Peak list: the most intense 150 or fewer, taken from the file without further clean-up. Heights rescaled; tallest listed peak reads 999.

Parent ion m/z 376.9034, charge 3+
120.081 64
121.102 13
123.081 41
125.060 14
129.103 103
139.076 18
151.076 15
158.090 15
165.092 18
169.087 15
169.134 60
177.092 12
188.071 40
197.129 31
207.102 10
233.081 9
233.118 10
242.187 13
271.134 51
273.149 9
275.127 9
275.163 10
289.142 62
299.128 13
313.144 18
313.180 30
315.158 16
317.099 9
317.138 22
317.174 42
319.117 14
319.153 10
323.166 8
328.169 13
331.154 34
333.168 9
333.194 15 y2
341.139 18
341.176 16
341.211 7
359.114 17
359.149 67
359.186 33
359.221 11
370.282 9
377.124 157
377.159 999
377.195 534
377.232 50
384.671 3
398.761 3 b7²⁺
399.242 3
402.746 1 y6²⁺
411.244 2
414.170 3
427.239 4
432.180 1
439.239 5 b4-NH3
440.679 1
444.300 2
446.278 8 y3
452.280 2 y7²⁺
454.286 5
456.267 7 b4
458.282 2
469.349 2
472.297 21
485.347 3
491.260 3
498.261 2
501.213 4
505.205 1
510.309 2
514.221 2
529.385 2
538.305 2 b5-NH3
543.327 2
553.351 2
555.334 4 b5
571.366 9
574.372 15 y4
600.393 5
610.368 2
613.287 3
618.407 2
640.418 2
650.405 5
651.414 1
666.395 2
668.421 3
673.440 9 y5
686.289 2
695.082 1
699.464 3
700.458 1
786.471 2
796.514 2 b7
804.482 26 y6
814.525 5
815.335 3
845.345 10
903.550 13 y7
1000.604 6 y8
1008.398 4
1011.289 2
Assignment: KPVMVKLKW (prob. 0.90)
Modifications: none; Elemental formula: C55H93N13O10S; Error: -0.5 ppm; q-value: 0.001; Organism: Homo sapiens; Observed mass: 1127.688 Da; Order taken from the database: K8-W9

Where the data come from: The biological material was derived from Homo sapiens. Digestion protocol: none (no protease). The mass spectrometer used for acquisition was orbitrap.